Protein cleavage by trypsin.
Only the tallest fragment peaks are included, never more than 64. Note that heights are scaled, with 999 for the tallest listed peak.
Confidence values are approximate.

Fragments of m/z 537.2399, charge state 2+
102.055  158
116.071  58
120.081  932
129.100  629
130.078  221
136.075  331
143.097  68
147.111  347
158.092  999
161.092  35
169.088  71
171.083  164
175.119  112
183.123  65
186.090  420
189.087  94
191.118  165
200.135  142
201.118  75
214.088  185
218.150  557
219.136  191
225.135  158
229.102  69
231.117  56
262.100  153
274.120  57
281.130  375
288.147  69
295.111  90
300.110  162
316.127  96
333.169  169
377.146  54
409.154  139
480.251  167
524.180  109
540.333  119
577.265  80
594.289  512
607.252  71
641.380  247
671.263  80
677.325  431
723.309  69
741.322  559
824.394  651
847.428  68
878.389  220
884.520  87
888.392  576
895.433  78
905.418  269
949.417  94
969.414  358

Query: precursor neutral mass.
From (m/z − 1.00728) × 2 we get 1072.465 Da.

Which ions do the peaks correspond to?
{"F immonium": 120.081, "y1": 147.111, "a2": 158.092, "b2": 186.090, "y2": 218.150, "FM[+15.9949] internal": 295.111, "b3-NH3": 316.127, "NFD internal": 377.146, "FM[+15.9949]N internal": 409.154, "y4": 480.251, "M[+15.9949]NFD internal": 524.180, "y5-NH3": 577.265, "y5": 594.289, "y6-CH4SO": 677.325, "y6-H2O": 723.309, "y6": 741.322, "y7-CH4SO": 824.394, "y7": 888.392, "y8-CH4SO": 895.433}

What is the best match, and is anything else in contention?
NAFM[+15.9949]NFDAK
Probability correct: 99%

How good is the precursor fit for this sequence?
With a calculated m/z of 537.2397, the error comes to +0.4 ppm.